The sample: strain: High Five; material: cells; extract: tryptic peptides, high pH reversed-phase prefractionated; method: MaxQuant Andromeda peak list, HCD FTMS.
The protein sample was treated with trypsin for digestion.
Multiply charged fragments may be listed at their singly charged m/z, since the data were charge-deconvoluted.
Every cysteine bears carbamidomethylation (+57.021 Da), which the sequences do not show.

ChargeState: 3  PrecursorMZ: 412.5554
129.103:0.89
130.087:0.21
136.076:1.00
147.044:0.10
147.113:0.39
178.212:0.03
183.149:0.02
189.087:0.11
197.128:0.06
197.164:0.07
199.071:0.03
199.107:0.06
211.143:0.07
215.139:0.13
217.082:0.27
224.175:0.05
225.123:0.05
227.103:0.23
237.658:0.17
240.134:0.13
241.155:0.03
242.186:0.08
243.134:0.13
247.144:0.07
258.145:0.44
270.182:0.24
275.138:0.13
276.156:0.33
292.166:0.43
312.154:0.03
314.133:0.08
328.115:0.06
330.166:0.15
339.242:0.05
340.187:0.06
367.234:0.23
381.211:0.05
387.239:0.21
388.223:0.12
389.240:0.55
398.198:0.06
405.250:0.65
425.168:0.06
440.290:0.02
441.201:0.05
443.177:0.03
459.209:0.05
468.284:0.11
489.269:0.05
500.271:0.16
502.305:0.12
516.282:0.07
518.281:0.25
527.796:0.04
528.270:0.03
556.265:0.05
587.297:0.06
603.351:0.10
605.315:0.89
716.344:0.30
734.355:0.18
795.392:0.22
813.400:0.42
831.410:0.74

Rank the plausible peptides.
  YKLPESELEK, 99%

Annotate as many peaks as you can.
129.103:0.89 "y1-H2O"
130.087:0.21 "y1-NH3"
136.076:1.00 "imm Y"
147.044:0.10 "unassigned"
147.113:0.39 "y1"
178.212:0.03 "unassigned"
183.149:0.02 "int LP-CO"
189.087:0.11 "int ES-CO"
197.128:0.06 "unassigned"
197.164:0.07 "unassigned"
199.071:0.03 "int ES-H2O"
199.107:0.06 "int PE-CO"
211.143:0.07 "int LP"
215.139:0.13 "int EL-CO"
217.082:0.27 "int ES"
224.175:0.05 "unassigned"
225.123:0.05 "int EL-H2O"
227.103:0.23 "int PE"
237.658:0.17 "unassigned"
240.134:0.13 "unassigned"
241.155:0.03 "unassigned"
242.186:0.08 "int KL"
243.134:0.13 "int EL"
247.144:0.07 "unassigned"
258.145:0.44 "y2-H2O"
270.182:0.24 "unassigned"
275.138:0.13 "b2-NH3"
276.156:0.33 "y2"
292.166:0.43 "b2"
312.154:0.03 "int SEL-H2O"
314.133:0.08 "int PES"
328.115:0.06 "unassigned"
330.166:0.15 "int SEL"
339.242:0.05 "int KLP"
340.187:0.06 "int LPE"
367.234:0.23 "unassigned"
381.211:0.05 "unassigned"
387.239:0.21 "b3-H2O"
388.223:0.12 "b3-NH3"
389.240:0.55 "y3"
398.198:0.06 "unassigned"
405.250:0.65 "b3"
425.168:0.06 "unassigned"
440.290:0.02 "unassigned"
441.201:0.05 "unassigned"
443.177:0.03 "int PESE"
459.209:0.05 "int ESEL"
468.284:0.11 "int KLPE"
489.269:0.05 "unassigned"
500.271:0.16 "y4-H2O"
502.305:0.12 "b4"
516.282:0.07 "unassigned"
518.281:0.25 "y4"
527.796:0.04 "y9-H2O++"
528.270:0.03 "unassigned"
556.265:0.05 "int PESEL"
587.297:0.06 "unassigned"
603.351:0.10 "unassigned"
605.315:0.89 "y5"
716.344:0.30 "y6-H2O"
734.355:0.18 "y6"
795.392:0.22 "unassigned"
813.400:0.42 "y7-H2O"
831.410:0.74 "y7"

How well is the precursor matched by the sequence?
The calculated m/z equals 412.5554; accordingly, the error equals -0.1 ppm.

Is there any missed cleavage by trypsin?
1 left uncut: after K2.